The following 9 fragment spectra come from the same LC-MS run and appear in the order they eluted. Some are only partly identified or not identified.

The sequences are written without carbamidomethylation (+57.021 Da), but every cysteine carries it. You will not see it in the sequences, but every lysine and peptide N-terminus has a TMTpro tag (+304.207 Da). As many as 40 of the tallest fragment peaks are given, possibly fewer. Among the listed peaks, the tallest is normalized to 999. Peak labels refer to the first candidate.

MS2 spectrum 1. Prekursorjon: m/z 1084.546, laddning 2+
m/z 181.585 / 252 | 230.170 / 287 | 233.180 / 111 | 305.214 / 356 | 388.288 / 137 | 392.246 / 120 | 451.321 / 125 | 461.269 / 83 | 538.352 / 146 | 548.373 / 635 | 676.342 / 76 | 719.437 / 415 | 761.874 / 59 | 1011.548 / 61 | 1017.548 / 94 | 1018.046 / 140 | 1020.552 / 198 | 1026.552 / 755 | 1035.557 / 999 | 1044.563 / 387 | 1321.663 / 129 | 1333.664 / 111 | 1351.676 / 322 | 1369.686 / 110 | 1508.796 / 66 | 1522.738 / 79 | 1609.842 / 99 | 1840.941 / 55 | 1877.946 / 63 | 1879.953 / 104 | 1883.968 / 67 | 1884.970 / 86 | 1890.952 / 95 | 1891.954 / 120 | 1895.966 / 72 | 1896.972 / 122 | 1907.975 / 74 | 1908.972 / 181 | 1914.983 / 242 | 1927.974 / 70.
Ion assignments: intact tag = 305.21; b1 = 392.25; y1 = 451.32; b2-H3PO4 = 461.27; y2 = 548.37; b11-H3PO4++ = 676.34; y4 = 719.44; b13-H3PO4++ = 761.87; p-H3PO4++ = 1035.56; b11-H3PO4 = 1351.68; y12 = 1508.80; b13-H3PO4 = 1522.74; y13 = 1609.84
Shortlist:
- SS[Phospho]TGSSSSRLDGNPK [85%]
Bond coverage: 6 of 14
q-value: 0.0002
Protein match: Prodrug activation and resistance esterase (PF3D7_0709700, Q8IBZ2)
Neutral mass: 2167.077 Da

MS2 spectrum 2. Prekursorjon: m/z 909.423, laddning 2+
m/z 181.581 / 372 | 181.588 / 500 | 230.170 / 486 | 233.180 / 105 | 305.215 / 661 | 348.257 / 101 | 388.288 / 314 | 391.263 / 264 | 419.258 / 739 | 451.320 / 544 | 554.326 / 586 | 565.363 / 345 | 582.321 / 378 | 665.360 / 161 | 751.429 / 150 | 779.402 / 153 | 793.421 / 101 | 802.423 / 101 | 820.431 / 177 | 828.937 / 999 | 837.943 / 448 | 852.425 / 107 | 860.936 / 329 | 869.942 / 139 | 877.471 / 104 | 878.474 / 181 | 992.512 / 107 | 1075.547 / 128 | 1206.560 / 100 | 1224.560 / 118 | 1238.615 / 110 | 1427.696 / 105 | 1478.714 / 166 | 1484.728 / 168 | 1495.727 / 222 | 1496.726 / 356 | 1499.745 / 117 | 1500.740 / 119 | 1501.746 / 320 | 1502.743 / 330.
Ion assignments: intact tag = 305.22; a1 = 391.26; b1 = 419.26; y1 = 451.32; a2 = 554.33; y2 = 565.36; b2 = 582.32; b3-CH4SO = 665.36; y4 = 751.43; b4-CH4SO = 779.40; y6-H3PO4 = 877.47
Shortlist:
- NYM[Oxidation]NGS[Phospho]GENK [99%]
Bond coverage: 5 of 9
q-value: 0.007
Protein match: Serine/threonine-protein phosphatase (PF3D7_1018200, C6S3C9)
Neutral mass: 1816.831 Da

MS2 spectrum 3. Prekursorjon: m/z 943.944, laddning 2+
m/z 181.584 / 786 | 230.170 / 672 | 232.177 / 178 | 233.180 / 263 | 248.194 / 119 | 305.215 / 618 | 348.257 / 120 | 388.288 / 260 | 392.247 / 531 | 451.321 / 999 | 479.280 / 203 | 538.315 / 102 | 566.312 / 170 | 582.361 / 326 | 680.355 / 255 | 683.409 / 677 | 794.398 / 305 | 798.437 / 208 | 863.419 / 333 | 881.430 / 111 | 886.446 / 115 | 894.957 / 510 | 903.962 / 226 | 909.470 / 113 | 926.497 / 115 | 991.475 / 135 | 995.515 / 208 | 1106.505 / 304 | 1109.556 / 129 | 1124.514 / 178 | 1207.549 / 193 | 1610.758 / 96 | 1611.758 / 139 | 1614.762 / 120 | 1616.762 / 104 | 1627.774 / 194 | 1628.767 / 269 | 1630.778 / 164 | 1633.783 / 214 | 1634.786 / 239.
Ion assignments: intact tag = 305.22; b1 = 392.25; y1 = 451.32; b2 = 479.28; a3 = 538.32; b3 = 566.31; y2 = 582.36; b4 = 680.36; y3 = 683.41; b5 = 794.40; y4 = 798.44; b6-H3PO4 = 863.42; p-H3PO4++ = 894.96; y5-NH3 = 909.47; y5 = 926.50; b7-H3PO4 = 991.48; y6-H3PO4 = 995.52; b8-H3PO4 = 1106.51; y7-H3PO4 = 1109.56
Shortlist:
- SSSNNS[Phospho]QDTMK [99%]
Bond coverage: 10 of 10
Protein match: ENTH domain-containing protein (PF3D7_1459600, Q8IKN5)
Neutral mass: 1885.873 Da

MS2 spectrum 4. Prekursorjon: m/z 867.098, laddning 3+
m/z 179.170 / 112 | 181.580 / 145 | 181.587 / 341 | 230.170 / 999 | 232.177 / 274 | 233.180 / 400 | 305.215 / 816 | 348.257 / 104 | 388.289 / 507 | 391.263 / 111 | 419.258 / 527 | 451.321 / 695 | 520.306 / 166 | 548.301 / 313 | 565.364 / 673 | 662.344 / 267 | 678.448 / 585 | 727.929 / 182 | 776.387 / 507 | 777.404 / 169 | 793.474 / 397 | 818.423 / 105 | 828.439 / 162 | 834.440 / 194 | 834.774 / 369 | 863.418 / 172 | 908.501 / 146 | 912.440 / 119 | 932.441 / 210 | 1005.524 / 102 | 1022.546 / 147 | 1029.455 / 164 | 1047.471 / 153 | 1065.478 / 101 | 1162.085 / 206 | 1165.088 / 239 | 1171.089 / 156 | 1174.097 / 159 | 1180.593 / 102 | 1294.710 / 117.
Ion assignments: intact tag = 305.22; a1 = 391.26; b1 = 419.26; y1 = 451.32; a2 = 520.31; b2 = 548.30; y2 = 565.36; b3 = 662.34; y3 = 678.45; y7++ = 727.93; b4 = 776.39; int DKND = 777.40; y4 = 793.47; p-H3PO4+++ = 834.44; p-H3PO4+++ isotope = 834.77; b5 = 863.42; y5 = 908.50; b6-H3PO4 = 932.44; y6-NH3 = 1005.52; y6 = 1022.55; b7-H3PO4 = 1047.47
Shortlist:
- NENNSS[Phospho]DKNDDINK [95%]
Bond coverage: 12 of 13
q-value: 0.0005
Protein match: Uncharacterized protein (PF3D7_1007400, Q8IJW8)
Neutral mass: 2598.272 Da

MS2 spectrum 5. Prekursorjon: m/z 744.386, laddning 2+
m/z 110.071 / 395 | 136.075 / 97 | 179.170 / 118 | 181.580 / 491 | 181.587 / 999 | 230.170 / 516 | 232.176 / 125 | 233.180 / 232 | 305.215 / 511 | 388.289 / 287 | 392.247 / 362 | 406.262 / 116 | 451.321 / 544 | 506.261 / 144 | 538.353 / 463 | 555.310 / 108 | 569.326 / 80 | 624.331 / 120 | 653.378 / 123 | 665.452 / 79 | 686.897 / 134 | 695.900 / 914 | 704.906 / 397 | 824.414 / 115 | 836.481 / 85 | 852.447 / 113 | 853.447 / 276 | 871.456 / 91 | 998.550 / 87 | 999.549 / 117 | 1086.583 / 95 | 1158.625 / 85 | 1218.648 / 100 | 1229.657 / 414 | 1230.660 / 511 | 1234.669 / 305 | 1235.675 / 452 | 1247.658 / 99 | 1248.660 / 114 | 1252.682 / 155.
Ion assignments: Imm-Y = 136.08; intact tag = 305.22; b1 = 392.25; y1 = 451.32; y2 = 538.35; b2 = 555.31; b3-H3PO4 = 624.33; y3 = 653.38; b5-H3PO4 = 852.45; y6-H3PO4 = 998.55
Shortlist:
- SYS[Phospho]LDSK [99%]
Bond coverage: 5 of 6
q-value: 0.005
Protein match: Basal complex transmembrane protein 1 (PF3D7_0611600, C6KSW1)
Neutral mass: 1486.757 Da

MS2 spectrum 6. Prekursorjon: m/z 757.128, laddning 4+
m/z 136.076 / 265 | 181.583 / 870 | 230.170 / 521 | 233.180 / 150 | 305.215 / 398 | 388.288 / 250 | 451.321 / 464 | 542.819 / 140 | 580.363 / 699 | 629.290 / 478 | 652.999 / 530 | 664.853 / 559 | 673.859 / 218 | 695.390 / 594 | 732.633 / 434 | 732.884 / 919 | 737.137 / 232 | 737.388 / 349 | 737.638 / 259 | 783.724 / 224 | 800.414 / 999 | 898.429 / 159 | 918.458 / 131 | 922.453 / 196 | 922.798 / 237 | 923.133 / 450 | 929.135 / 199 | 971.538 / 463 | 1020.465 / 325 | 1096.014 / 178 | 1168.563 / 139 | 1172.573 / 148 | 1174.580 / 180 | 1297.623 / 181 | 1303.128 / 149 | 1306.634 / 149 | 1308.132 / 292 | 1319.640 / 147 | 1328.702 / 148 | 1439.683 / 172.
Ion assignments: Imm-Y = 136.08; intact tag = 305.22; y1 = 451.32; b4-H3PO4++ = 542.82; y2 = 580.36; b6-H3PO4++ = 664.85; y3 = 695.39; p-H3PO4++++ = 732.63; p-H3PO4++++ isotope = 732.88; y10++ = 800.41; y12++ = 922.45; y5 = 971.54; y15-H3PO4++ = 1096.01; b14-H3PO4++ = 1174.58; b6-H3PO4 = 1328.70
Shortlist:
- KYS[Phospho]DEDIRDEDYIDEK [90%]
Bond coverage: 6 of 15
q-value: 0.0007
Protein match: Uncharacterized protein (PF3D7_1313800, C0H5B3)
Neutral mass: 3024.483 Da

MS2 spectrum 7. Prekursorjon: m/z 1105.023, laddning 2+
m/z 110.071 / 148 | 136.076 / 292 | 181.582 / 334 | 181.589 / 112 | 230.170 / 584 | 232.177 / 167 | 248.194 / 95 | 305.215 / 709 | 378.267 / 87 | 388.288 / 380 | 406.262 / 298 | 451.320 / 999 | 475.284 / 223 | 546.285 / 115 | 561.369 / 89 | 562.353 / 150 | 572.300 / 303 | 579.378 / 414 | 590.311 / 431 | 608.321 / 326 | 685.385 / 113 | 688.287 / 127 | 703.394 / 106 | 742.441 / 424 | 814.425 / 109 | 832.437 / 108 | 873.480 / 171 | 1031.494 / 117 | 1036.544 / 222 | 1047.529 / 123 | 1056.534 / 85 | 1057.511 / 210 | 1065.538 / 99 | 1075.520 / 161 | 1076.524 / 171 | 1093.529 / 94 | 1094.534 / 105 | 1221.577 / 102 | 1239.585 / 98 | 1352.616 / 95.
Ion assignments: Imm-Y = 136.08; intact tag = 305.22; a1 = 378.27; b1 = 406.26; y1 = 451.32; b2-H3PO4 = 475.28; y2-H2O = 561.37; y2-NH3 = 562.35; y2 = 579.38; b3-H3PO4 = 590.31; b3 = 688.29; b4-H3PO4 = 703.39; y3 = 742.44; b5-H3PO4 = 832.44; y4 = 873.48; y5 = 1036.54; b7-H3PO4 = 1075.52; b7-H3PO4 isotope = 1076.52
Shortlist:
- TS[Phospho]DIEQDYMYQK [98%]
Bond coverage: 7 of 11
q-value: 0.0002
Protein match: Uncharacterized protein (PF3D7_0218100, O96261)
Neutral mass: 2208.031 Da

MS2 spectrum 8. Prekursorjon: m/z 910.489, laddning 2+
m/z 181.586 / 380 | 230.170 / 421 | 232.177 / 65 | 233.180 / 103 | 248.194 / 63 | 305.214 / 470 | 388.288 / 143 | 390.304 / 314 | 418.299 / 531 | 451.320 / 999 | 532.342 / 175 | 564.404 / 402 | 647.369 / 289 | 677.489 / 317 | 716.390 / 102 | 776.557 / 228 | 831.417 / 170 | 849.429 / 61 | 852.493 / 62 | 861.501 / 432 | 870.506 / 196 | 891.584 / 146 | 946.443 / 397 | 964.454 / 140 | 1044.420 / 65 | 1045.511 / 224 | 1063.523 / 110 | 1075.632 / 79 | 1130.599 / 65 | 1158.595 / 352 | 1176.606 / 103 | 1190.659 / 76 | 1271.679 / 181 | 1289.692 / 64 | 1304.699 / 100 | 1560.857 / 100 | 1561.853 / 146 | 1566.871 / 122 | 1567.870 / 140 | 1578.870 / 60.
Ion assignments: intact tag = 305.21; a1 = 390.30; b1 = 418.30; y1 = 451.32; b2 = 532.34; y2 = 564.40; b3 = 647.37; y3 = 677.49; b4-H3PO4 = 716.39; y4 = 776.56; b5-H3PO4 = 831.42; p-H3PO4++ = 861.50; y5 = 891.58; b6-H3PO4 = 946.44; b6 = 1044.42; b7-H3PO4 = 1045.51; y7-H3PO4 = 1075.63; b8-H3PO4 = 1158.60; y8-H3PO4 = 1190.66; b9-H3PO4 = 1271.68; y9-H3PO4 = 1304.70
Shortlist:
- INDS[Phospho]DDVLIK [99%]
Bond coverage: 8 of 9
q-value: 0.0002
Protein match: AP2 domain transcription factor AP2-O, putative (PF3D7_1143100, Q8IHT5)
Neutral mass: 1818.963 Da

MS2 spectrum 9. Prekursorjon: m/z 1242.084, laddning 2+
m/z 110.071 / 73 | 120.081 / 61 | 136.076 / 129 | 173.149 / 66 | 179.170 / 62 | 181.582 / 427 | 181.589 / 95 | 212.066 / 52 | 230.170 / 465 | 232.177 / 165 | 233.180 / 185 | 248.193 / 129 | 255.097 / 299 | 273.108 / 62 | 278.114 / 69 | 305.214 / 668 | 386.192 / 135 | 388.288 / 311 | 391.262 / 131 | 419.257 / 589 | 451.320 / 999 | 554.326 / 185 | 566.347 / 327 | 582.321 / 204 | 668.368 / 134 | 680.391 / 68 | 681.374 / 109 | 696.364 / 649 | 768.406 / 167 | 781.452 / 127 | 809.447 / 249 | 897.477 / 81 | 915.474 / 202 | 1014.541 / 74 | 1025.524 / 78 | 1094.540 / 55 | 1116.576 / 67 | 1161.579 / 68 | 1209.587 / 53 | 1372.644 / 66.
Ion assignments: Imm-F = 120.08; Imm-Y = 136.08; int YN = 278.11; intact tag = 305.21; a1 = 391.26; b1 = 419.26; y1 = 451.32; a2 = 554.33; y2 = 566.35; b2 = 582.32; a3 = 668.37; y3 = 681.37; b3 = 696.36; y4 = 768.41; a4 = 781.45; b4 = 809.45; y5 = 915.47; y6 = 1014.54; b6 = 1025.52; b7-H3PO4 = 1094.54
Shortlist:
- NYNISES[Phospho]NYVFSDDK [75%]
- NYNISESNY[Phospho]VFSDDK [20%]
- NYNIS[Phospho]ESNYVFSDDK [5%]
Protein match: Ubiquitin specific protease, putative (PF3D7_0904600, Q8I3A3)
Neutral mass: 2482.153 Da

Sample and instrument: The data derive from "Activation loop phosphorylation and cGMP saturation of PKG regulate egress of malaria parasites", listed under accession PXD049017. The origin of the sample is Plasmodium falciparum 3D7. Experimental condition: strain: 3D7; material: schizonts; treatment: compound 2 for 2 h then washout for 15 min; extract: phosphopeptides (SMOAC TiO2 and Fe-NTA), high pH reversed-phase fraction; tmt mix: PKG-GFP control, pkg T695A and pkg T695E lines (rapamycin treated), 3 biological x 2 technical replicates; fraction: 4. Cleavage enzyme: trypsin. Run on Orbitrap Eclipse, fragmented with HCD.